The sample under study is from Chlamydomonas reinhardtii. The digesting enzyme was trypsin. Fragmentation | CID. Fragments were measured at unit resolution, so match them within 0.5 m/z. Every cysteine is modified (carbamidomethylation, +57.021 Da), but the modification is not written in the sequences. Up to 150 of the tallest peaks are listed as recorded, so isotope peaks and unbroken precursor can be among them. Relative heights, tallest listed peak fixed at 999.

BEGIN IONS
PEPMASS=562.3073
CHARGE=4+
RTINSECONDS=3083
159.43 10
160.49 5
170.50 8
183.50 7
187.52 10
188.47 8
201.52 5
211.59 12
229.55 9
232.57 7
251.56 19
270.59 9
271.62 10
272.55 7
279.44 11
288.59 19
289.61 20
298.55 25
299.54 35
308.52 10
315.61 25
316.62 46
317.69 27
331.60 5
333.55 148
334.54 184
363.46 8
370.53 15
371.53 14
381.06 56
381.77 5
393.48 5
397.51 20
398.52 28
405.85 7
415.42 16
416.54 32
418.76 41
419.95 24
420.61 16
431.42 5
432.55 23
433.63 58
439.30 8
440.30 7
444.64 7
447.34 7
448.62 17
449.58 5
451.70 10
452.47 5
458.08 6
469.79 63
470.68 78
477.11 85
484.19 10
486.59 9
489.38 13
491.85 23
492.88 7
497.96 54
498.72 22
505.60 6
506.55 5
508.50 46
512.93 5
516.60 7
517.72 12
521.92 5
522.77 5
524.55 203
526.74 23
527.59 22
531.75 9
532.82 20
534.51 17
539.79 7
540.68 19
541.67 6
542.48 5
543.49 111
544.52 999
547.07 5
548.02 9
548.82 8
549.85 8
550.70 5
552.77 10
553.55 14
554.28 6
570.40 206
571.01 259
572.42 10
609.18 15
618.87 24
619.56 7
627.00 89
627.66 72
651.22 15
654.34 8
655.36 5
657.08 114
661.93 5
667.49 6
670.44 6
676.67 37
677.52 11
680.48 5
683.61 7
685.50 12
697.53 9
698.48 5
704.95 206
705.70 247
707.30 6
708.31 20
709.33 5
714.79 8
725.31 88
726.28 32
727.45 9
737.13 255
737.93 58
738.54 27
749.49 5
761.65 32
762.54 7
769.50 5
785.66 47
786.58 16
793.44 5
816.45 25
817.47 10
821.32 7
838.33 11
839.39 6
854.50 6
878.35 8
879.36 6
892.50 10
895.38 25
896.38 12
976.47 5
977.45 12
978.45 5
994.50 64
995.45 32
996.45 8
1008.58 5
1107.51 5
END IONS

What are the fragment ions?
570.40: y11 2+
627.00: y12 2+
676.67: y13 2+
704.95: y14 2+
761.65: y15 2+
725.31: b6
895.38: b8
994.50: b9
708.31: b6-NH3
709.33: b6-NH3 isotope
726.28: b6 isotope
896.38: b8 isotope
995.45: b9 isotope

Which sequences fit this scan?
  DYNFNALGVLPAGGHLHPLLK [99%]

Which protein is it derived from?
phenylalanine--tRNA ligase (CHLRE_09g389430v5, A8J168), residues 207 to 227.